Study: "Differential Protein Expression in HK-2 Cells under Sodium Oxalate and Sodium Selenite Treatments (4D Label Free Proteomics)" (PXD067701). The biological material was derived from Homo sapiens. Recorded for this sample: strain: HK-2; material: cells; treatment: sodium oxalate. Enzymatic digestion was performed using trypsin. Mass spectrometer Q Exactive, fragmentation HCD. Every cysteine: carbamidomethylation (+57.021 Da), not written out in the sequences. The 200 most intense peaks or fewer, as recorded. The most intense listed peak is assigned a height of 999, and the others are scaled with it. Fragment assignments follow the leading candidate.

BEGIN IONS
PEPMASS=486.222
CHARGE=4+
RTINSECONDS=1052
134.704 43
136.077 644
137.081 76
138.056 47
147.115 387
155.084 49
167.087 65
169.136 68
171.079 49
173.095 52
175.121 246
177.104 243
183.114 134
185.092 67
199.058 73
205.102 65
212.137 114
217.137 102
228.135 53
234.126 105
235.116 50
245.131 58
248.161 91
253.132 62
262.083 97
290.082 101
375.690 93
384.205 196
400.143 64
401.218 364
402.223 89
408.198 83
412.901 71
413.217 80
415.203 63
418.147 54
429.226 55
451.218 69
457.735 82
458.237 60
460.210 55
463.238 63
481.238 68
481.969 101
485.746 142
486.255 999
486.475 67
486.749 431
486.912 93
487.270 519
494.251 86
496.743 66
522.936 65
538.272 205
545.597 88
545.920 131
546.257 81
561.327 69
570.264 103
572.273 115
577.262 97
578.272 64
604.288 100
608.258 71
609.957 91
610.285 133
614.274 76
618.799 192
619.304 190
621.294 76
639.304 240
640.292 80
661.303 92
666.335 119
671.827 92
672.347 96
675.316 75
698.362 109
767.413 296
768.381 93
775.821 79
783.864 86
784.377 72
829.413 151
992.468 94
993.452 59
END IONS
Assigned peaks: 175.121 (y1 +R) | 401.218 (y3 +PE) | 538.272 (y4 +H) | 666.335 (y5 +Q) | 829.413 (y6 +Y) | 415.203 (y6++) | 992.468 (y7 +Y) | 496.743 (y7++) | 570.264 (y8++ +F) | 618.799 (y9++ +P) | 290.082 (b2 +CE) | 418.147 (b3 +Q) | 610.285 (y9-NH3++) | 262.083 (a2) | 481.969 (precursor-NH3++++) | 408.198 (int(PFY)) | 136.077 (imm Y) | 137.081 (imm Y isotope) | 402.223 (y3 isotope) | 619.304 (y9++ isotope)
Best hit: CEQCKPFYYQHPER
ID confidence: near certain, 99%
PTMs: only the fixed ones
Formula: C85H120N24O25S2
Calculated mass: 1940.8298 Da
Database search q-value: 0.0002
From protein: Laminin subunit beta-1 (LAMB1, P07942)
Position in protein: 374-387
Order not shown by the fragments: C1-E2, C4-K5, P12-E13